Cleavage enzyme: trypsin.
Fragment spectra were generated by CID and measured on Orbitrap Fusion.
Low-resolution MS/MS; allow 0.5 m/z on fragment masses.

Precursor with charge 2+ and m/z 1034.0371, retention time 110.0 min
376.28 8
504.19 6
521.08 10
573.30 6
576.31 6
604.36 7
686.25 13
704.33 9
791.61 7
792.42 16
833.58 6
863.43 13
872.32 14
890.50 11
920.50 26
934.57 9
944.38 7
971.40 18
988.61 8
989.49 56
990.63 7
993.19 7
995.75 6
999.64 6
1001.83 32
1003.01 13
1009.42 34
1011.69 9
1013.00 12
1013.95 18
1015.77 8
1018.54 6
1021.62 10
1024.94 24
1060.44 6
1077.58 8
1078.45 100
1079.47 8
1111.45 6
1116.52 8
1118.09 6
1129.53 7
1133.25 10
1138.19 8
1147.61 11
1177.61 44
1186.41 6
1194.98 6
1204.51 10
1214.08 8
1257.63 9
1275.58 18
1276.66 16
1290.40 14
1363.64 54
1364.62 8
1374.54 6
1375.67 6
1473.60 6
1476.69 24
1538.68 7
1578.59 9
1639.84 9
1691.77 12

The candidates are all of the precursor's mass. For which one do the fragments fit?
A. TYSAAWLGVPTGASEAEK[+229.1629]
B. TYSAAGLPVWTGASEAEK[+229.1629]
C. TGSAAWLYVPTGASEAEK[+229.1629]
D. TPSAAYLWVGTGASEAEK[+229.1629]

The answer is D. Matched ions (b and y): 11 for A, 11 for B, 11 for C and 19 for D.

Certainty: 99%
Peak assignments: y1 at 376.28, b6-18 at 573.30, y3 at 576.31, b7-18 at 686.25, b7 at 704.33, y5 at 792.42, y6 at 863.43, b8-18 at 872.32, b8 at 890.50, y7 at 920.50, b9-18 at 971.40, b9 at 989.49, b9 M+1 at 990.63, a10 at 1018.54, y8 at 1021.62, precursor-18^2+ at 1024.94, y9-18 at 1060.44, y9 at 1078.45, y9 M+1 at 1079.47, b11-18 at 1129.53, b11 at 1147.61, y10 at 1177.61, b12 at 1204.51, b13-18 at 1257.63, b13 at 1275.58, b13 M+1 at 1276.66, y11 at 1363.64, y11 M+1 at 1364.62, b15-18 at 1473.60, y12 at 1476.69, y13 at 1639.84, b17 at 1691.77